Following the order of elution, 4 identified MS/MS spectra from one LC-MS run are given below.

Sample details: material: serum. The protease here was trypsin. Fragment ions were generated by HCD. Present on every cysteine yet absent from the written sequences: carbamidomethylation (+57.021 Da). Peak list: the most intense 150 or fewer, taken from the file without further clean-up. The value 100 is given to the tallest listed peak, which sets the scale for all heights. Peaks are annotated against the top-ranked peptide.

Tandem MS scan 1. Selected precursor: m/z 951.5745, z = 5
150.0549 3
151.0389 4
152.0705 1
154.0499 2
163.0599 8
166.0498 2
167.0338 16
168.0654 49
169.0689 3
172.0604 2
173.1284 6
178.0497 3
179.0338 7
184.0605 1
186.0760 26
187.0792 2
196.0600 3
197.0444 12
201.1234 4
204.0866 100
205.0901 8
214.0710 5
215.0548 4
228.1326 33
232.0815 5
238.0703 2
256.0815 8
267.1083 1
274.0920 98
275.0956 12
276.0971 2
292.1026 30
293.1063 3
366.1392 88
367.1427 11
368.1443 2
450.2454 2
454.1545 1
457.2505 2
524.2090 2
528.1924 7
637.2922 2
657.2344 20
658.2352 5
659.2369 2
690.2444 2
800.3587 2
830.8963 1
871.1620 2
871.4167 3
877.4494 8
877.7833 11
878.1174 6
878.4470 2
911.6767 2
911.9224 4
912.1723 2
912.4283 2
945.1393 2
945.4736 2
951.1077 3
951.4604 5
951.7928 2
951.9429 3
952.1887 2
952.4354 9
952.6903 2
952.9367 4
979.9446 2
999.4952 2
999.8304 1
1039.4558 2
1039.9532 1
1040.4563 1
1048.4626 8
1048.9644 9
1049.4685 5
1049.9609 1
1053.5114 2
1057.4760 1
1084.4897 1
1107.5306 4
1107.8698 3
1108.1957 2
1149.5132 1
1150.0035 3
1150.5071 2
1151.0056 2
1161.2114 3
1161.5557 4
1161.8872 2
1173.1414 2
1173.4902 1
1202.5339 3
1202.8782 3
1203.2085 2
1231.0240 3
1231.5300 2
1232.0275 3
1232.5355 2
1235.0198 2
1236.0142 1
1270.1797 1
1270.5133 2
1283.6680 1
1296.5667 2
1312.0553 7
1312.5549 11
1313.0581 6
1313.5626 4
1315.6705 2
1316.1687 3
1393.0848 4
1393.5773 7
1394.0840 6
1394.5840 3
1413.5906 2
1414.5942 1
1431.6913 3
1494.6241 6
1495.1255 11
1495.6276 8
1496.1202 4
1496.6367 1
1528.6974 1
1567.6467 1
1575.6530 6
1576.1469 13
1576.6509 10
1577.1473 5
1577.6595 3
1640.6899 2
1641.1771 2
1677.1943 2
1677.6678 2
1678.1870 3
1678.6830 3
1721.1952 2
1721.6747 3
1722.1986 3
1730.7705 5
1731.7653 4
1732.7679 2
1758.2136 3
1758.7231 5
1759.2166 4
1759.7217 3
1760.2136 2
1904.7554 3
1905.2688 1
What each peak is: 450.2454 is y3 +FQR, 267.1083 is b2 +EH, 524.2090 is b5 +EGA, 637.2922 is b6 +I, 800.3587 is b7 +Y, 168.0654 is ox HexNAc-2H2O, 186.0760 is ox HexNAc-H2O, 204.0866 is ox HexNAc, 274.0920 is ox NeuAc-H2O, 292.1026 is ox NeuAc, 366.1392 is ox HexHexNAc, 528.1924 is ox Hex2HexNAc, 657.2344 is ox HexHexNAcNeuAc, 1048.4626 is Y1^2, 1150.0035 is Y2^2, 1231.0240 is Y3^2, 1312.0553 is Y4^2, 1393.0848 is Y5^2, 169.0689 is ox HexNAc-2H2O isotope, 187.0792 is ox HexNAc-H2O isotope, 205.0901 is ox HexNAc isotope, 275.0956 is ox NeuAc-H2O isotope, 276.0971 is ox NeuAc-H2O 2nd isotope, 293.1063 is ox NeuAc isotope, 367.1427 is ox HexHexNAc isotope, 368.1443 is ox HexHexNAc 2nd isotope, 658.2352 is ox HexHexNAcNeuAc isotope, 659.2369 is ox HexHexNAcNeuAc 2nd isotope, 1048.9644 is Y1^2 isotope, 1049.4685 is Y1^2 2nd isotope, 1049.9609 is Y1^2 3rd isotope, 1150.5071 is Y2^2 isotope, 1151.0056 is Y2^2 2nd isotope, 1231.5300 is Y3^2 isotope, 1232.0275 is Y3^2 2nd isotope, 1232.5355 is Y3^2 3rd isotope, 1312.5549 is Y4^2 isotope, 1313.0581 is Y4^2 2nd isotope, 1313.5626 is Y4^2 3rd isotope, 1393.5773 is Y5^2 isotope, 1394.0840 is Y5^2 2nd isotope, 1394.5840 is Y5^2 3rd isotope
Best candidate: EHEGAIYPDN[+2861.0001]TTDFQR (confidence 90%)
Calculated mass: 4752.8337 Da
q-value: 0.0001

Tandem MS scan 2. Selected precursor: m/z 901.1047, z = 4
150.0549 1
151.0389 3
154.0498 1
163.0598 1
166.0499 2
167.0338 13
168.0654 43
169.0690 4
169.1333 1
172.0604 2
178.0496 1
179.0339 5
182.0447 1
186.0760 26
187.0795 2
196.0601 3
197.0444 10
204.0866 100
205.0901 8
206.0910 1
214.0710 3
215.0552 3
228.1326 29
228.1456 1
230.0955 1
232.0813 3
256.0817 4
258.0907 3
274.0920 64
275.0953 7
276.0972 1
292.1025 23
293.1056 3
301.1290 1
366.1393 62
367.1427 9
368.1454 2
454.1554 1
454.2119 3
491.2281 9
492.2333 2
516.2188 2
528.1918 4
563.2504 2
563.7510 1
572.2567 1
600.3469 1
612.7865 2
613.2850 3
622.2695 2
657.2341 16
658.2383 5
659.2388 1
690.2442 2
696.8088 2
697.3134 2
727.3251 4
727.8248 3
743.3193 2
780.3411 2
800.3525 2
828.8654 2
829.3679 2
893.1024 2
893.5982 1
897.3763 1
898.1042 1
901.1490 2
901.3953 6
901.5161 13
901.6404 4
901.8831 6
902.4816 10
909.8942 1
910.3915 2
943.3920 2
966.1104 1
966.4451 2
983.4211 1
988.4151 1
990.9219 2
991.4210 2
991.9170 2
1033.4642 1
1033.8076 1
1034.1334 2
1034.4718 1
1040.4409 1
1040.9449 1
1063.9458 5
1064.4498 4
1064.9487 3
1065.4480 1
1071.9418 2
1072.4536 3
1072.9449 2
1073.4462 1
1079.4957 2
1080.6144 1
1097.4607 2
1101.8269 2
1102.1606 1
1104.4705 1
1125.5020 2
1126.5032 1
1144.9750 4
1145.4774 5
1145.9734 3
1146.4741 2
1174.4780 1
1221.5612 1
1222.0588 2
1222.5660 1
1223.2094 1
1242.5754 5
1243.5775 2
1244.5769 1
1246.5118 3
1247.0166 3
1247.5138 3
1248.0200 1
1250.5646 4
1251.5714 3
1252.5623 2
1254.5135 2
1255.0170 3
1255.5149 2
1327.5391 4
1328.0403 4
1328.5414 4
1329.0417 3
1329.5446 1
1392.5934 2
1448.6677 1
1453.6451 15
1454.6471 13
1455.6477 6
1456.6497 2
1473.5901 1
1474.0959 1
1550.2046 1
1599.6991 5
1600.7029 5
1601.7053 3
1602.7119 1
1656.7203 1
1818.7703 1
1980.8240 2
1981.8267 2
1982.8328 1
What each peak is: 491.2281 is y4, 622.2695 is y5 +M, 780.3411 is y7 +SA, 1104.4705 is b10, 454.2119 is b4-NH3, 743.3193 is b7-NH3, 168.0654 is ox HexNAc-2H2O, 186.0760 is ox HexNAc-H2O, 204.0866 is ox HexNAc, 274.0920 is ox NeuAc-H2O, 292.1025 is ox NeuAc, 366.1393 is ox HexHexNAc, 528.1918 is ox Hex2HexNAc, 657.2341 is ox HexHexNAcNeuAc, 727.3251 is Y1^2, 800.3525 is Y1+Fuc^2, 828.8654 is Y2^2, 909.8942 is Y3^2, 990.9219 is Y4^2, 1071.9418 is Y5^2, 1250.5646 is Y0, 1453.6451 is Y1, 1599.6991 is Y1+Fuc, 1656.7203 is Y2, 1818.7703 is Y3, 1980.8240 is Y4, 301.1290 is int NW, 169.0690 is ox HexNAc-2H2O isotope, 187.0795 is ox HexNAc-H2O isotope, 205.0901 is ox HexNAc isotope, 206.0910 is ox HexNAc 2nd isotope, 275.0953 is ox NeuAc-H2O isotope, 276.0972 is ox NeuAc-H2O 2nd isotope, 293.1056 is ox NeuAc isotope, 367.1427 is ox HexHexNAc isotope, 368.1454 is ox HexHexNAc 2nd isotope, 492.2333 is y4 isotope, 658.2383 is ox HexHexNAcNeuAc isotope, 659.2388 is ox HexHexNAcNeuAc 2nd isotope, 727.8248 is Y1^2 isotope, 829.3679 is Y2^2 isotope, 910.3915 is Y3^2 isotope, 991.4210 is Y4^2 isotope, 991.9170 is Y4^2 2nd isotope, 1251.5714 is Y0 isotope, 1454.6471 is Y1 isotope, 1455.6477 is Y1 2nd isotope, 1456.6497 is Y1 3rd isotope, 1600.7029 is Y1+Fuc isotope, 1601.7053 is Y1+Fuc 2nd isotope, 1602.7119 is Y1+Fuc 3rd isotope, 1981.8267 is Y4 isotope, 1982.8328 is Y4 2nd isotope
Best candidate: LGN[+2350.8304]WSAMPSCK (confidence 90%)
Calculated mass: 3600.3887 Da
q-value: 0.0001

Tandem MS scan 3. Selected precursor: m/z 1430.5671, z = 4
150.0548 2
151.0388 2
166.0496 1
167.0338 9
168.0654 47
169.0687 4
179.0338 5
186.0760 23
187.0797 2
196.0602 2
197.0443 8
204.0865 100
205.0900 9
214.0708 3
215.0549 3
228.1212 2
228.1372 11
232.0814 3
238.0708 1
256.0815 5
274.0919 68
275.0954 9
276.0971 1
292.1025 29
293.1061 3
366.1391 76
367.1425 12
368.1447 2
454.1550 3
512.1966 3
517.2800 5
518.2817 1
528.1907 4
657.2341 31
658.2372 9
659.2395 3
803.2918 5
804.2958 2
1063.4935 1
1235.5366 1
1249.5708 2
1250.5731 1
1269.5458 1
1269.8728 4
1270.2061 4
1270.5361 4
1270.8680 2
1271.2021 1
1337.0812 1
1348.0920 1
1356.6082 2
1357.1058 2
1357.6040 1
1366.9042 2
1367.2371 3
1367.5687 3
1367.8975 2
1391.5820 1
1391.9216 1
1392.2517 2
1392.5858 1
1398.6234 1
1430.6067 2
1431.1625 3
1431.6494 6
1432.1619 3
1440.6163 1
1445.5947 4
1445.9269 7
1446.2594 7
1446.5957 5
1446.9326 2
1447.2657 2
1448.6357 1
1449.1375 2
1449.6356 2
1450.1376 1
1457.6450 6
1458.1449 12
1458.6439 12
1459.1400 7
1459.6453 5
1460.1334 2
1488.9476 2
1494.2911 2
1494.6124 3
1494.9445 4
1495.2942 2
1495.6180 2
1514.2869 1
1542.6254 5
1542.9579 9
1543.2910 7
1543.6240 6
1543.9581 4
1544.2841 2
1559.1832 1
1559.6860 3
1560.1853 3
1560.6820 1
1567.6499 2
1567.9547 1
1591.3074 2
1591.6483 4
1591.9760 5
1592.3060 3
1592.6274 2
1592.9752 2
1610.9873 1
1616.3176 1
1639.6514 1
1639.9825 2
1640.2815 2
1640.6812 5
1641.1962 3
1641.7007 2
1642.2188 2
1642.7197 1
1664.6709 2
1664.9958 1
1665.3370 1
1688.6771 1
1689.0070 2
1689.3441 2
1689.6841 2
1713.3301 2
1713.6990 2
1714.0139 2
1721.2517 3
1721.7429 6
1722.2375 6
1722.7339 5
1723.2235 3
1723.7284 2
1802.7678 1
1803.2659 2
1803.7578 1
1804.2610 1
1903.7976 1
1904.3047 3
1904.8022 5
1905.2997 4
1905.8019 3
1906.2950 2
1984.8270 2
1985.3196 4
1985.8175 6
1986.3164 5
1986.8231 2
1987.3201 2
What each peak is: 517.2800 is y4, 1063.4935 is y8, 1249.5708 is y9 +W, 168.0654 is ox HexNAc-2H2O, 186.0760 is ox HexNAc-H2O, 204.0865 is ox HexNAc, 274.0919 is ox NeuAc-H2O, 292.1025 is ox NeuAc, 366.1391 is ox HexHexNAc, 512.1966 is ox HexHexNAcFuc, 528.1907 is ox Hex2HexNAc, 657.2341 is ox HexHexNAcNeuAc, 1457.6450 is Y1^2, 1559.1832 is Y2^2, 1721.2517 is Y4^2, 169.0687 is ox HexNAc-2H2O isotope, 187.0797 is ox HexNAc-H2O isotope, 205.0900 is ox HexNAc isotope, 275.0954 is ox NeuAc-H2O isotope, 276.0971 is ox NeuAc-H2O 2nd isotope, 293.1061 is ox NeuAc isotope, 367.1425 is ox HexHexNAc isotope, 368.1447 is ox HexHexNAc 2nd isotope, 518.2817 is y4 isotope, 658.2372 is ox HexHexNAcNeuAc isotope, 659.2395 is ox HexHexNAcNeuAc 2nd isotope, 1250.5731 is y9 isotope, 1458.1449 is Y1^2 isotope, 1458.6439 is Y1^2 2nd isotope, 1459.1400 is Y1^2 3rd isotope, 1559.6860 is Y2^2 isotope, 1560.1853 is Y2^2 2nd isotope, 1560.6820 is Y2^2 3rd isotope, 1721.7429 is Y4^2 isotope, 1722.2375 is Y4^2 2nd isotope, 1722.7339 is Y4^2 3rd isotope
Best candidate: ELPGVCN[+3007.0580]ETM[+15.9949]MALWEECKPCLK picked at isotope +1 (confidence 90%)
Calculated mass: 5717.2513 Da
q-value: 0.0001

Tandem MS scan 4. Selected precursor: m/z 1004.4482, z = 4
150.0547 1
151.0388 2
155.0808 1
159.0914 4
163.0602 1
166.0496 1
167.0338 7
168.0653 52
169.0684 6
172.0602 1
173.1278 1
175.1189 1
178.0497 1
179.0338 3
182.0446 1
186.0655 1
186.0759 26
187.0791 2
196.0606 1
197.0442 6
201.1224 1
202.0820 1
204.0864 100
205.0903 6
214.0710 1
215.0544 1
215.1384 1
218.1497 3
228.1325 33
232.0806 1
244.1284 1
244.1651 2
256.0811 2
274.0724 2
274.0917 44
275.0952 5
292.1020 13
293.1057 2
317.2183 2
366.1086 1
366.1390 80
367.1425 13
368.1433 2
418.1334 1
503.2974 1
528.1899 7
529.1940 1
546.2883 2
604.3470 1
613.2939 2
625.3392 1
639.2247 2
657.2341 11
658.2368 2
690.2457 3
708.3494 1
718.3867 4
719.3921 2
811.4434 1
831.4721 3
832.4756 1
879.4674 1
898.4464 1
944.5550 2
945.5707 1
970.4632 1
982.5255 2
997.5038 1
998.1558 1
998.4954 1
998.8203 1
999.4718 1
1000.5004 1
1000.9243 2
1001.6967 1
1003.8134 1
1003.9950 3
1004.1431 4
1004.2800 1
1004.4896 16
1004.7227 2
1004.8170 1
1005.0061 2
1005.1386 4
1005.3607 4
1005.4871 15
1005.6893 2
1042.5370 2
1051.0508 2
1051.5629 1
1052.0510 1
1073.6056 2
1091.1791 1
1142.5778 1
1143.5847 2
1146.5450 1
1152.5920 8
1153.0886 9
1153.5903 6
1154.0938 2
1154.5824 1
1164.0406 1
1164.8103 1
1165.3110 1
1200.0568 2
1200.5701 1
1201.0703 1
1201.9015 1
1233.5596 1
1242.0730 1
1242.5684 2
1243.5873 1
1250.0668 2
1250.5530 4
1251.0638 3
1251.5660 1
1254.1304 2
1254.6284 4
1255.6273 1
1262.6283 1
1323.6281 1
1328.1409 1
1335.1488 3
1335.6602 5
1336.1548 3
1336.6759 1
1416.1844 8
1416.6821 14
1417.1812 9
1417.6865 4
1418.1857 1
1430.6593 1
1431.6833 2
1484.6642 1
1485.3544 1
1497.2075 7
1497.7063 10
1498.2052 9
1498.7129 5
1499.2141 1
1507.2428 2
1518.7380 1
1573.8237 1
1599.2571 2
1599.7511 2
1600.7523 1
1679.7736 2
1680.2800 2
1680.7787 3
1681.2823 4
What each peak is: 218.1497 is y2 +AK, 317.2183 is y3 +V, 503.2974 is y4 +W, 604.3470 is y5 +T, 718.3867 is y6 +N, 831.4721 is y7 +I, 944.5550 is y8 +L, 1073.6056 is y9 +E, 1573.8237 is y14, 201.1224 is y2-NH3, 168.0653 is ox HexNAc-2H2O, 186.0759 is ox HexNAc-H2O, 204.0864 is ox HexNAc, 274.0917 is ox NeuAc-H2O, 292.1020 is ox NeuAc, 366.1390 is ox HexHexNAc, 528.1899 is ox Hex2HexNAc, 657.2341 is ox HexHexNAcNeuAc, 1051.0508 is Y0^2, 1152.5920 is Y1^2, 1254.1304 is Y2^2, 1335.1488 is Y3^2, 1416.1844 is Y4^2, 1497.2075 is Y5^2, 202.0820 is int SN, 228.1325 is int NL, 159.0914 is imm(W), 169.0684 is ox HexNAc-2H2O isotope, 187.0791 is ox HexNAc-H2O isotope, 205.0903 is ox HexNAc isotope, 275.0952 is ox NeuAc-H2O isotope, 293.1057 is ox NeuAc isotope, 367.1425 is ox HexHexNAc isotope, 368.1433 is ox HexHexNAc 2nd isotope, 529.1940 is ox Hex2HexNAc isotope, 658.2368 is ox HexHexNAcNeuAc isotope, 719.3921 is y6 isotope, 832.4756 is y7 isotope, 1153.0886 is Y1^2 isotope, 1153.5903 is Y1^2 2nd isotope, 1154.0938 is Y1^2 3rd isotope, 1254.6284 is Y2^2 isotope, 1335.6602 is Y3^2 isotope, 1336.1548 is Y3^2 2nd isotope, 1416.6821 is Y4^2 isotope, 1417.1812 is Y4^2 2nd isotope, 1417.6865 is Y4^2 3rd isotope, 1497.7063 is Y5^2 isotope, 1498.2052 is Y5^2 2nd isotope, 1498.7129 is Y5^2 3rd isotope
Best candidate: VLSN[+1913.6770]NSDANLELINTWVAK (confidence 90%)
Calculated mass: 4013.7622 Da
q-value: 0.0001